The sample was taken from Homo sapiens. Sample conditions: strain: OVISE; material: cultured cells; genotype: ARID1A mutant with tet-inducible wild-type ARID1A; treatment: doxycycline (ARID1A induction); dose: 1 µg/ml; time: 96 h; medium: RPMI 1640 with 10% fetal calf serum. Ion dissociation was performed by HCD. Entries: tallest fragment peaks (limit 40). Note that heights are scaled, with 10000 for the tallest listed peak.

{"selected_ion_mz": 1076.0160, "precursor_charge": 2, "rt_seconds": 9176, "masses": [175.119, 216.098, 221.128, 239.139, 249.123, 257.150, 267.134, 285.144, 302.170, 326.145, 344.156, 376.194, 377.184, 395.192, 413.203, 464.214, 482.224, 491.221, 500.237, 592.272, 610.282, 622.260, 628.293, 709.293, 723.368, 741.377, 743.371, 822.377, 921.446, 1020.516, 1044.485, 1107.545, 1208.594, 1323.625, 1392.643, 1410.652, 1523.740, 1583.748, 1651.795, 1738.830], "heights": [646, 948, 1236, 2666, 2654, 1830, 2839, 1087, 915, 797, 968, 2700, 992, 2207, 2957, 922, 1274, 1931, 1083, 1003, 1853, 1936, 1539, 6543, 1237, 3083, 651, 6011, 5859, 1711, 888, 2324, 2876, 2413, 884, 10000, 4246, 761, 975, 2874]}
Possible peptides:
1. (+42.01)-ELQSQISDTSVVLSMDNSR, very strong, 99%
Mods: acetylation on the N-terminus | Formula: C87H147N25O36S | Precursor error: +0.6 ppm | Matched intensity: 87%
Marked peaks:
y1	175.119
internal-QS	216.098
a2	257.150
b2-H2O	267.134
b2	285.144
internal-QSQ-H2O	326.145
internal-QSQ	344.156
y3	376.194
b3-H2O	395.192
b3	413.203
b4-H2O	482.224
y4	491.221
b4	500.237
b5-H2O	610.282
y5	622.260
b5	628.293
y6	709.293
b6-H2O	723.368
b6	741.377
y7	822.377
y8	921.446
y9	1020.516
b9	1044.485
y10	1107.545
y11	1208.594
y12	1323.625
y13-H2O	1392.643
y13	1410.652
y14	1523.740
y15	1651.795
y16	1738.830